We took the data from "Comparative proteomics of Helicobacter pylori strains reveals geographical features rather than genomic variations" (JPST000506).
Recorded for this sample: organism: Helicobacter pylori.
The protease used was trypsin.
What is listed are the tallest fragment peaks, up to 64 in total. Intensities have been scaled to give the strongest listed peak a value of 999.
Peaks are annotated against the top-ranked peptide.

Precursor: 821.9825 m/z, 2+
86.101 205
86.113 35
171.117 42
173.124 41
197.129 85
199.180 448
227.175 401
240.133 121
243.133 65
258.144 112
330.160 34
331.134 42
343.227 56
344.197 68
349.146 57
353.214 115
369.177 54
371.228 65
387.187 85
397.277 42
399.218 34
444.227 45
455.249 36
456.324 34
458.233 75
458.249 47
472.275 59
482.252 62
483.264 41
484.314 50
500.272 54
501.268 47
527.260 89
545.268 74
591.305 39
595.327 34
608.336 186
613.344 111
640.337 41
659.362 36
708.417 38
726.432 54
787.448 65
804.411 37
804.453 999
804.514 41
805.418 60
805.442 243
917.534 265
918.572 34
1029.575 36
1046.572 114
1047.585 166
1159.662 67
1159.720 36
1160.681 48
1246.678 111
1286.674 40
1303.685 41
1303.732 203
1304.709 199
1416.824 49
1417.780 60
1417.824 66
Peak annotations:
m/z 608.336: y5
m/z 804.453: y7
m/z 917.534: y8
m/z 1046.572: y9
m/z 1159.662: y10
m/z 1246.678: y11
m/z 1303.732: y12
m/z 1416.824: y13
m/z 227.175: b2
m/z 397.277: b4
m/z 484.314: b5
m/z 726.432: b7
m/z 591.305: y5-NH3
m/z 1286.674: y12-NH3
m/z 708.417: b7-H2O
m/z 918.572: b9-H2O
m/z 199.180: a2
m/z 197.129: int PV
m/z 240.133: int IGS-H2O
m/z 243.133: int LE
m/z 258.144: int IGS
m/z 349.146: int FNS
m/z 371.228: int IIGS
m/z 387.187: int GSLE
m/z 458.233: int PVFN
m/z 545.268: int PVFNS
m/z 1417.824: y13 isotope
Sequence: LIIGSLEIPVFNSIK
Confidence: 99%
Elemental formula: C78H131N17O21
Precursor mass error: -12.2 ppm
Share of listed intensity explained: 61%
Bond coverage: 8 of 14
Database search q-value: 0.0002
From protein: Glyceraldehyde-3-phosphate dehydrogenase (gapA, P55971)
Taxon: Helicobacter pylori
Order not fixed by the main ion series: P9-V10, F11-K15